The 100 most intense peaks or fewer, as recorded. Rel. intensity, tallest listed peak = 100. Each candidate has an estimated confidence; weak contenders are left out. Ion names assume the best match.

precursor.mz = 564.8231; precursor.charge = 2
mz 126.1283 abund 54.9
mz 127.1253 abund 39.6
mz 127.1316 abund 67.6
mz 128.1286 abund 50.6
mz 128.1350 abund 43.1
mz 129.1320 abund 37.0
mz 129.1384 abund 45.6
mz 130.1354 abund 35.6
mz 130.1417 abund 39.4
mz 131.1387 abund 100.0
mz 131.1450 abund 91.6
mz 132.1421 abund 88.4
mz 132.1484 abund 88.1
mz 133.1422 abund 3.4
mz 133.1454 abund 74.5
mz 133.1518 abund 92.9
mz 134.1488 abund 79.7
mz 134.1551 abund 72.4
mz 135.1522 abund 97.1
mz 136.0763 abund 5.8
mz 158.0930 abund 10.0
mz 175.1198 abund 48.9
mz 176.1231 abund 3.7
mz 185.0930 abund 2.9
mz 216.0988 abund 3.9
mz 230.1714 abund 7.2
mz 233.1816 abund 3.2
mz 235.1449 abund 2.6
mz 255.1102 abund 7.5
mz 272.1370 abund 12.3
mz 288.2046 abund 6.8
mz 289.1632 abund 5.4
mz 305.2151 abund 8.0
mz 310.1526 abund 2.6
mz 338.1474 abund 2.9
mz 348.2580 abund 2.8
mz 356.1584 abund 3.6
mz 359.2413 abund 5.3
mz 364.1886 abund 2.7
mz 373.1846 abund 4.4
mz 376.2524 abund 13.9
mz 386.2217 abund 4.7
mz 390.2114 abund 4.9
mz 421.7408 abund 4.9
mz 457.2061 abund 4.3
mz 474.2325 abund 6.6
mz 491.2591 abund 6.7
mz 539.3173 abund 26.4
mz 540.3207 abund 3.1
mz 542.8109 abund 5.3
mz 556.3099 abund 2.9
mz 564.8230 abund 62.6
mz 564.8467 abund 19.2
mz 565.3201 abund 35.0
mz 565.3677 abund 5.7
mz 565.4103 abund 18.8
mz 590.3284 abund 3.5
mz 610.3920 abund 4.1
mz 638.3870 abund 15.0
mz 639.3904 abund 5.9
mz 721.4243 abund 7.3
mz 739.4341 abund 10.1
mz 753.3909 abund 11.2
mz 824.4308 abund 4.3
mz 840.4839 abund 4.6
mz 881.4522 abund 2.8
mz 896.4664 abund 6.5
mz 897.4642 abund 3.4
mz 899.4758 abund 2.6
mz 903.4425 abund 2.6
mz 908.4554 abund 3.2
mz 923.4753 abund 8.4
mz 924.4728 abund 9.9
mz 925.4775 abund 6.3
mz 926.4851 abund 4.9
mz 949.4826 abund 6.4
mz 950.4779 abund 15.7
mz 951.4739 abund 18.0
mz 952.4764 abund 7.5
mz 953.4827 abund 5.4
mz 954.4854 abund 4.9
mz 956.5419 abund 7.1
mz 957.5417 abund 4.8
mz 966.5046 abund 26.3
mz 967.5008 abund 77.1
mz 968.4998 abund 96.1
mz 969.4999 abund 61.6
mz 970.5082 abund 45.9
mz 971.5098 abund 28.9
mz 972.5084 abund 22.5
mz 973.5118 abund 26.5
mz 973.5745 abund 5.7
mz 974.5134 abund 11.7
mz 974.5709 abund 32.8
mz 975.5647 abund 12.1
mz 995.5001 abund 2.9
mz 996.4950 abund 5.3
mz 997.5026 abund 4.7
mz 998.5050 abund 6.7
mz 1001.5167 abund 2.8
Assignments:
- tag reporter, 126.1283
- tag reporter, 127.1253
- tag reporter, 127.1316
- tag reporter, 128.1286
- tag reporter, 128.1350
- tag reporter, 129.1320
- tag reporter, 129.1384
- tag reporter, 130.1354
- tag reporter, 130.1417
- tag reporter, 131.1387
- tag reporter, 131.1450
- tag reporter, 132.1421
- tag reporter, 132.1484
- tag reporter, 133.1422
- tag reporter, 133.1454
- tag reporter, 133.1518
- tag reporter, 134.1488
- tag reporter, 134.1551
- tag reporter, 135.1522
- Imm-Y, 136.0763
- y1-17, 158.0930
- y1, 175.1198
- y1 iso1, 176.1231
- y2-17, 272.1370
- y2, 289.1632
- tag ion, 305.2151
- a1, 348.2580
- int YVT, 364.1886
- y3-17, 373.1846
- b1, 376.2524
- y3, 390.2114
- y4-17, 474.2325
- y4, 491.2591
- b2, 539.3173
- b2 iso1, 540.3207
- parent-17^2, 556.3099
- parent^2, 564.8230
- parent^2 iso1, 565.3201
- y5, 590.3284
- a3, 610.3920
- b3, 638.3870
- b3 iso1, 639.3904
- b4-18, 721.4243
- b4, 739.4341
- y6, 753.3909
- b5, 840.4839
Candidate: [TMTpro]-AYVTTNR
Match confidence: 0.99
Modified residues: a TMTpro tag on the N-terminus
Calculated mass: 1127.6260 Da
Mass error: +5.0 ppm
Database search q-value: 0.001
Protein match: Arf-GAP with coiled-coil, ANK repeat and PH domain-containing protein (Acap3, Q6NXL5)
Location: 49-55
Organism: Mus musculus
Observed mass: 1127.632 Da
Residues whose order the peaks leave open: none

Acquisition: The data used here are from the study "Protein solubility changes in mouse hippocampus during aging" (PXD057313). The biological material was derived from Mus musculus. The sample: run type: fraction series; material: hippocampus; fraction: 40. The digesting enzyme was trypsin. For these measurements the instrument was Orbitrap Exploris 480 and fragmentation was done by HCD.